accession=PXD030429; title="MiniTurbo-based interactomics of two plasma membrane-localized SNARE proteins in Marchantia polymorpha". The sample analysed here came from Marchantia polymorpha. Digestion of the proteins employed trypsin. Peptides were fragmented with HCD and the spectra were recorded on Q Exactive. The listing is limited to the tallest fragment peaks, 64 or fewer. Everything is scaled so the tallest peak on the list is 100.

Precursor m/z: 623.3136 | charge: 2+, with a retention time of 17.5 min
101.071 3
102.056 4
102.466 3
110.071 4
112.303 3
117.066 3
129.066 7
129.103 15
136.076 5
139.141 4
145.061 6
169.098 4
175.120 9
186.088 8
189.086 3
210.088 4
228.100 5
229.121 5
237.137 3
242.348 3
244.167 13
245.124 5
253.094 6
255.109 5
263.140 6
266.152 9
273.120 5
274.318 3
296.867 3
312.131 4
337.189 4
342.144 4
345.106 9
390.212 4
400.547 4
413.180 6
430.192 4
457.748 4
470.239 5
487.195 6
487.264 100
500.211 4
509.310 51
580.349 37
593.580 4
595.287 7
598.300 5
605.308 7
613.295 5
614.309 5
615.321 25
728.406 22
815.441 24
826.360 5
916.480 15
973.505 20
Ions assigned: y1 = 175.12; y3 = 390.21; y4 = 487.26; y5 = 615.32; y6 = 728.41; y7 = 815.44; y8 = 916.48; y9 = 973.51; b2 = 129.07; b3 = 186.09; b4 = 273.12; y4-NH3 = 470.24; y5-NH3 = 598.30; b4-H2O = 255.11; b5-H2O = 312.13; b6-H2O = 413.18; b7-H2O = 500.21; b8-H2O = 613.30; a2 = 101.07; a4 = 245.12; prec-H2O 2+ = 614.31; int GS-CO = 117.07; int GS = 145.06; int TS = 189.09
Match: AGGSGTSLQPSQR
P(correct): 0.99
Other candidates: -
PTMs: none | Formula: C49H84N18O20 | Monoisotopic mass: 1244.6109 Da | Mass error: +1.4 ppm | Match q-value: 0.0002 | Source protein: Uncharacterized protein (AXG93_3556s1030, A0A176WJB8) | Position in protein: 135-147 | Organism: Marchantia polymorpha | Observed mass: 1244.613 Da | Order taken from the database: A1-G2, S11-Q12